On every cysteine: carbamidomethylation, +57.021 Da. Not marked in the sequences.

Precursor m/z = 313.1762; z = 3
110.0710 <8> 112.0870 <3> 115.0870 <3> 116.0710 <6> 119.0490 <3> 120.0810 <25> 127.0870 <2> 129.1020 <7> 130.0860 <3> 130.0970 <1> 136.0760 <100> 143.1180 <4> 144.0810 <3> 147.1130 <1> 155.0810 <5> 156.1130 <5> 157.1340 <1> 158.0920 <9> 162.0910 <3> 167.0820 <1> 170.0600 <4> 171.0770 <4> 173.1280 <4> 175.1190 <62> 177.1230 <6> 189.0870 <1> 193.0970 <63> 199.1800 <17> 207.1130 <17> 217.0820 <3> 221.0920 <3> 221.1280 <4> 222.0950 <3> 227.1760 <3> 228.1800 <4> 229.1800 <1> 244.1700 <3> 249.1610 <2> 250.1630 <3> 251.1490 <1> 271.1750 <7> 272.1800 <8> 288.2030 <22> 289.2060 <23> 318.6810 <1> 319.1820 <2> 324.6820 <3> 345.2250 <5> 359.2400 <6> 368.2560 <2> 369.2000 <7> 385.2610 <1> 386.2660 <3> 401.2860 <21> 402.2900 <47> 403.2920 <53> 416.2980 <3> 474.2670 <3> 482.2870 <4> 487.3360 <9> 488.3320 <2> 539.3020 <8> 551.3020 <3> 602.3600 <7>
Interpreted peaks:
y1+: 147.1130
y3+: 416.2980
y4+: 487.3360
y4++: 244.1700
y5+: 602.3600
y1-H2O+: 129.1020
y1-NH3+: 130.0860
a2+: 207.1130
imm R-NH3: 112.0870
imm F: 120.0810
Rank 1: SFTDALRK
Probability correct: 0.90
Lower-ranked matches: none found
Mods: none
Error: +4.1 ppm
Matched intensity: 12%
Bond coverage: 4 of 7
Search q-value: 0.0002
Source protein: Oxidoreductase (NCU08044, Q7SAJ7)
Taxon: Neurospora crassa
Observed mass: 936.507 Da
Residues the ladder does not order: S1-T3, L6-R7

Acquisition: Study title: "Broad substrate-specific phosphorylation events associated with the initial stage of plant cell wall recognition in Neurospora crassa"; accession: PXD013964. Sample species: Neurospora crassa. The sample: strain: FGSC 2489; genotype: wild type; medium: Vogel's salts, pre-grown on 2% sucrose; treatment: glucomannodextrins; dose: 2 mM; time: 2 minute. Digested with trypsin. The data come from Q Exactive.